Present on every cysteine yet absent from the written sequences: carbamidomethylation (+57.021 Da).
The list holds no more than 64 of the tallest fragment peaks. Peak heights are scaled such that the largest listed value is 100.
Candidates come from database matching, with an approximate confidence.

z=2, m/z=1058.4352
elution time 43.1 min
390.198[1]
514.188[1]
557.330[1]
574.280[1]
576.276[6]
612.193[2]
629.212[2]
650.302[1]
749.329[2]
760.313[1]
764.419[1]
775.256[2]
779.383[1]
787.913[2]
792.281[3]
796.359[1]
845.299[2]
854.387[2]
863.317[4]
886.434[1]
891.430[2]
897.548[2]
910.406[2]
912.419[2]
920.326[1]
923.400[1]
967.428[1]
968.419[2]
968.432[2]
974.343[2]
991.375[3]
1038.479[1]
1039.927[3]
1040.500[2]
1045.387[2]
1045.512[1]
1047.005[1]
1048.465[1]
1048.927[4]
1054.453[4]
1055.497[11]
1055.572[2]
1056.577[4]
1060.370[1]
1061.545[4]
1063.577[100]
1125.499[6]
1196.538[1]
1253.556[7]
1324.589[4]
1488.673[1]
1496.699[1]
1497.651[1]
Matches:
1. (ac)-DNNQDYAGAASGGGGYWQDK, probability 65%
Neutral mass: 2114.856 Da
Fragment ions: 390.198 y3 | 514.188 b4 | 576.276 y4 | 612.193 b5-17 | 629.212 b5 | 775.256 b6-17 | 792.281 b6 | 796.359 y6 | 845.299 b7-18 | 863.317 b7 | 910.406 y8 | 920.326 b8 | 967.428 y9 | 974.343 b9-17 | 991.375 b9 | 1045.387 b10-17 | 1054.453 y10 | 1125.499 y11 | 1196.538 y12 | 1253.556 y13 | 1324.589 y14

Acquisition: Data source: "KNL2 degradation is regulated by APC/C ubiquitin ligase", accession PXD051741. Derived from Arabidopsis thaliana. For digestion, trypsin was used. The spectra were recorded on maXis.